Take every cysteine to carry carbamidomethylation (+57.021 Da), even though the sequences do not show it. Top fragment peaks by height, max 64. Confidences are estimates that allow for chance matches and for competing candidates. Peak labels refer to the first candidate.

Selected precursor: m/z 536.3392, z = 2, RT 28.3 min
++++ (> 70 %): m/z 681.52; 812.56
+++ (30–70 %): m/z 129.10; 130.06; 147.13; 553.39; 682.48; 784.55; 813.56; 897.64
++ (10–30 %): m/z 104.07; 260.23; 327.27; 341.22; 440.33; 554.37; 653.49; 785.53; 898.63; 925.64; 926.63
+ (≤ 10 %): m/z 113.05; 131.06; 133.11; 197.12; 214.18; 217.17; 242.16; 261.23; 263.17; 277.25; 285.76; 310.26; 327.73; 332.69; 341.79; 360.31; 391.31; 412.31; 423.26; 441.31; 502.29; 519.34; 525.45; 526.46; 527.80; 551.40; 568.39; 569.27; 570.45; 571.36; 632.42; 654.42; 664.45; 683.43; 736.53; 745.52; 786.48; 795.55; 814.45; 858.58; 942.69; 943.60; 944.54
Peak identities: 104.07 is imm(M), 129.10 is y1-H2O, 147.13 is y1, 197.12 is b2-NH3, 214.18 is b2, 242.16 is y2-H2O, 260.23 is y2, 310.26 is b3-NH3, 327.27 is b3, 341.22 is b6++, 391.31 is y3, 412.31 is a4, 423.26 is b4-NH3, 440.33 is b4, 441.31 is b4 iso1, 502.29 is y4-NH3, 519.34 is y4, 525.45 is a5, 553.39 is b5, 554.37 is b5 iso1, 632.42 is y5, 653.49 is a6, 664.45 is b6-NH3, 681.52 is b6, 682.48 is b6 iso1, 745.52 is y6, 795.55 is b7-NH3, 812.56 is b7, 813.56 is b7 iso1, 858.58 is y7, 925.64 is b8, 926.63 is b8 iso1
Proposed peptide: GRLLIQMLK
Posterior probability: 99%
Other candidates: none close
Formula: C48H90N14O11S | Backbone bonds with an ion: 7 of 8 | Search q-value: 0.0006 | Precursor neutral mass: 1070.664 Da

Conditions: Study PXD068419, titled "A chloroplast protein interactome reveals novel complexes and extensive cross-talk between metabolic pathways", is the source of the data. Organism of origin: Chlamydomonas reinhardtii. Affinity purification-mass spectrometry of Venus-3xFLAG-tagged chloroplast proteins in Chlamydomonas reinhardtii was used to map chloroplast protein-protein interactions. Each tagged bait line was purified twice from independently grown cultures, and co-purifying proteins were identified by LC-MS/MS. Sample details: material: cells; genotype: expressing Venus-3xFLAG-tagged chloroplast protein; treatment: anti-FLAG affinity purification; medium: TP medium, air bubbling, 150 umol photons m-2 s-1 light; extract: FLAG pull-down eluate, in-gel tryptic digest. For digestion, trypsin was used. MS/MS acquired on Orbitrap Fusion Lumos. Fragment m/z values are accurate only to about 0.5.